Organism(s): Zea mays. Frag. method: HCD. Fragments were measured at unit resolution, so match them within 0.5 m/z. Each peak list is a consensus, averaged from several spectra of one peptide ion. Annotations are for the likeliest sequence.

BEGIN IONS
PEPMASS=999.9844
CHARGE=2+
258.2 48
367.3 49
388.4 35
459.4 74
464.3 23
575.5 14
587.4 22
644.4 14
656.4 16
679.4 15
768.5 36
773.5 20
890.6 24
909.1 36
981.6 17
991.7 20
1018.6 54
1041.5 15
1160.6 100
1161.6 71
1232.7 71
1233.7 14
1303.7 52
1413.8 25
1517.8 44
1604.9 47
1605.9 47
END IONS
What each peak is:
- y3, 388.4
- y4, 459.4
- y9, 1018.6
- y11, 1160.6
- y15, 1517.8
- y16, 1604.9
- b8, 768.5
- b11, 981.6
- y14-NH3, 1413.8
- b5-H2O, 464.3
- b7-H2O, 679.4
- a4, 367.3
- y11 M+1, 1161.6
- y16 M+1, 1605.9
Best match: PSPLSSQAAAAEDEADALQK
Estimated probability: 90%
PTMs: none
Explained intensity: 64%
Bonds covered: 7 of 19